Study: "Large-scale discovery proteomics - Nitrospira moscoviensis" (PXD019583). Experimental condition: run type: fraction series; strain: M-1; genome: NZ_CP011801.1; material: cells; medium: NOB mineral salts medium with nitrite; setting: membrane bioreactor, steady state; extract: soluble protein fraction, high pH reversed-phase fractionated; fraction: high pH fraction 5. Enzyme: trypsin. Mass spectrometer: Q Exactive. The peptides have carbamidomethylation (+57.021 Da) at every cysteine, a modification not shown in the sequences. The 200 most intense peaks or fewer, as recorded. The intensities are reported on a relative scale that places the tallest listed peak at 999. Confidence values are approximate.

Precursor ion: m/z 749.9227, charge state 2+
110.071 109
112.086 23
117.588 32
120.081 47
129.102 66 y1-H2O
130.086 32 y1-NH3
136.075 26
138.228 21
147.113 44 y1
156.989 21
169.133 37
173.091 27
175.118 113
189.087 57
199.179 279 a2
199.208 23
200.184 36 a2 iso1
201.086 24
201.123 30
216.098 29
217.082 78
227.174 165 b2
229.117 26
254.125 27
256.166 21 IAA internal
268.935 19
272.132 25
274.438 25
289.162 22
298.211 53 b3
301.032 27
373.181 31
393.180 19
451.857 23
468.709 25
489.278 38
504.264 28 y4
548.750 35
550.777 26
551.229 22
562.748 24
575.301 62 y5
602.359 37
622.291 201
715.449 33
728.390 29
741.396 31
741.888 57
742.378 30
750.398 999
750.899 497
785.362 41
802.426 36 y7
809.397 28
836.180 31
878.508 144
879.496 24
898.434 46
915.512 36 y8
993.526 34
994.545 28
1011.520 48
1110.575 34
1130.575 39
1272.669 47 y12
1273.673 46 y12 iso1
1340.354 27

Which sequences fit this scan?
IIAATNLNLAEEVK
Confidence in the match: confident, 99%

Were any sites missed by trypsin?
Zero missed sites.